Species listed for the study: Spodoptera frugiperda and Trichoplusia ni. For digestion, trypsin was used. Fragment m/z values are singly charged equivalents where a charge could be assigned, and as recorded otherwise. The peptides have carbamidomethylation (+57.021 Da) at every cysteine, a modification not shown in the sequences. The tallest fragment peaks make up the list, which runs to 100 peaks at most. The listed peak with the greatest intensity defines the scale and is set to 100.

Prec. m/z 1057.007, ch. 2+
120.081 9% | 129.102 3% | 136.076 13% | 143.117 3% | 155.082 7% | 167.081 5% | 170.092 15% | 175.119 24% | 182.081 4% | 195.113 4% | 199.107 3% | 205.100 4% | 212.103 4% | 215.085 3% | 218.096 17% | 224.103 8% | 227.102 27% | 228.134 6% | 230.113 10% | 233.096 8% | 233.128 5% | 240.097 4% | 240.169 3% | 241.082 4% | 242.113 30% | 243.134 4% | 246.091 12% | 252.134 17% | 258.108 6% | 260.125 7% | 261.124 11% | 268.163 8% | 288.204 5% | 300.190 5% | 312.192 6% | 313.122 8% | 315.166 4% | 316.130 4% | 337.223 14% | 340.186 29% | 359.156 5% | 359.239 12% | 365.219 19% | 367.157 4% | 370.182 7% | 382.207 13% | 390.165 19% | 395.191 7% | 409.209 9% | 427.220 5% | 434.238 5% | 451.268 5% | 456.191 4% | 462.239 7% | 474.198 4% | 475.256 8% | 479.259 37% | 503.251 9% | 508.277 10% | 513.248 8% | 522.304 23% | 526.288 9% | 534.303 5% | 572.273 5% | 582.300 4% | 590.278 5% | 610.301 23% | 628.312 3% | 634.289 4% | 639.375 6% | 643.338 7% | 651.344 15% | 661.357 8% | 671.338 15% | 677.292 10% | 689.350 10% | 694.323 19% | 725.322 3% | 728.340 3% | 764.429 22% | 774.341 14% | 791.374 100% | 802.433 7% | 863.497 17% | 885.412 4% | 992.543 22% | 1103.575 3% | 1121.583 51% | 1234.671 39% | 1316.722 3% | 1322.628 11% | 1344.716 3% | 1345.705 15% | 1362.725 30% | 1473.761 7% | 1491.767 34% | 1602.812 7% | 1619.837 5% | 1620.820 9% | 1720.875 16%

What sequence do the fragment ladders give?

Since the precursor at m/z 1057.007 has charge 2+, its neutral mass is 2111.999 Da.

With water plus a proton (19.018) as the starting point, the y ladder from the C-terminus reads:
y1 175.119: +156.101 = R
y2 288.204: +113.085 = L/I
y3 359.239: +71.035 = A
y4 522.304: +163.065 = Y
y5 651.344: +129.040 = E
y6 764.429: +113.085 = L/I
y7 863.497: +99.068 = V
y8 992.543: +129.046 = E
y9 1121.583: +129.040 = E
y10 1234.671: +113.088 = L/I
y11 1362.725: +128.054 = Q
y12 1491.767: +129.042 = E
y13 1619.837: +128.070 = Q
y14 1720.875: +101.038 = T
From the final y ion to the whole peptide (MH+): 392.13 = a stretch that the mass alone does not identify

Combined: (392.13 Da)TQEQLEEVLEYALR. These steps give only the mass of each gap. L = Leu or Ile.

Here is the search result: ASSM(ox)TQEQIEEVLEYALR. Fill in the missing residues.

392.13 = ASSM(ox) (calculated 392.137)
The whole peptide comes to 2112.005 Da, against 2111.999 measured.

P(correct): 99%
Peak annotations: 175.119 is y1 | 288.204 is y2 | 359.239 is y3 | 522.304 is y4 | 651.344 is y5 | 764.429 is y6 | 863.497 is y7 | 992.543 is y8 | 1121.583 is y9 | 1234.671 is y10 | 1362.725 is y11 | 1491.767 is y12 | 1619.837 is y13 | 1720.875 is y14 | 1103.575 is y9-18 | 1344.716 is y11-18 | 1345.705 is y11-17 | 1473.761 is y12-18 | 1602.812 is y13-17 | 359.156 is internal-TQE | 136.076 is imm Y | 1620.820 is y13 iso1